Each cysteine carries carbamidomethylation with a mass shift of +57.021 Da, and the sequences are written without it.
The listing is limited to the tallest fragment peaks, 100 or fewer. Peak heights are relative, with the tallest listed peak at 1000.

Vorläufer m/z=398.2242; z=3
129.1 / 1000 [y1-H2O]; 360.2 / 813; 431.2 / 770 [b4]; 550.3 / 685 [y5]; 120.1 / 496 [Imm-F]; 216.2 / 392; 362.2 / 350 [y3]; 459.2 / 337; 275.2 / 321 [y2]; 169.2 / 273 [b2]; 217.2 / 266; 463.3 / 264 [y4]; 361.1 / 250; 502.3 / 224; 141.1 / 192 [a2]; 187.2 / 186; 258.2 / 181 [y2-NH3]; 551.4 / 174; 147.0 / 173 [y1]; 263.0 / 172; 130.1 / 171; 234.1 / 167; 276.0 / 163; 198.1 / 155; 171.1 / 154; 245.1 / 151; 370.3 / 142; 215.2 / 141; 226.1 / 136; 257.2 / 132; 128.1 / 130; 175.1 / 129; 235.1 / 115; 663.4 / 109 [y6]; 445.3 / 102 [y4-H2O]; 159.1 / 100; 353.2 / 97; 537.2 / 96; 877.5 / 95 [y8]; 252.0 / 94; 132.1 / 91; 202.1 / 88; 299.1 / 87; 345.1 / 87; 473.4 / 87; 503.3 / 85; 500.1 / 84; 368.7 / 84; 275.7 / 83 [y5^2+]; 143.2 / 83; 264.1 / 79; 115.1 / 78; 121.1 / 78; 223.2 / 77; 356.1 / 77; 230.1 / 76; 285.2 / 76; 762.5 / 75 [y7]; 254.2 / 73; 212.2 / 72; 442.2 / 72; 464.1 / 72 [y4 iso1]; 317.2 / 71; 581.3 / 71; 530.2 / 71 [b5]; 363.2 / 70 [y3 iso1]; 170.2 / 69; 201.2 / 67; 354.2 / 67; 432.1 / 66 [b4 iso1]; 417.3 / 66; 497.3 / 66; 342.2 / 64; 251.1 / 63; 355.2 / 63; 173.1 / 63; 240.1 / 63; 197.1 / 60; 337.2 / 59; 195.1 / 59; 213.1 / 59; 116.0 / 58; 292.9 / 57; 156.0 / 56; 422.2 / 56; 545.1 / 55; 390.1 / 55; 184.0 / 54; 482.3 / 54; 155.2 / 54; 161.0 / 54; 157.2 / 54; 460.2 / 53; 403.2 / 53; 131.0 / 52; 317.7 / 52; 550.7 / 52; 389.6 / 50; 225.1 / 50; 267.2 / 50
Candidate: APFDVLSTSKK (confidence 99%)
Modified residues: none
Formula: C54H89N13O17
Explained intensity: 39%
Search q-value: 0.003
From protein: Small ribosomal subunit protein uS9c (rps9, O20029)
Location: 50-60
Residues whose order the peaks leave open: A1-P2

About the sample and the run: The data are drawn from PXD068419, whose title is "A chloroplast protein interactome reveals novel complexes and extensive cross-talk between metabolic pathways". Sample from Chlamydomonas reinhardtii. Affinity purification-mass spectrometry of Venus-3xFLAG-tagged chloroplast proteins in Chlamydomonas reinhardtii was used to map chloroplast protein-protein interactions. Each tagged bait line was purified twice from independently grown cultures, and co-purifying proteins were identified by LC-MS/MS. Recorded for this sample: material: cells; genotype: expressing Venus-3xFLAG-tagged chloroplast protein; treatment: anti-FLAG affinity purification; medium: TP medium, air bubbling, 150 umol photons m-2 s-1 light; extract: FLAG pull-down eluate, in-gel tryptic digest. Proteolysis was carried out with trypsin. Acquisition instrument: Orbitrap Fusion Lumos. MS2 resolution: low (0.5 m/z tolerance).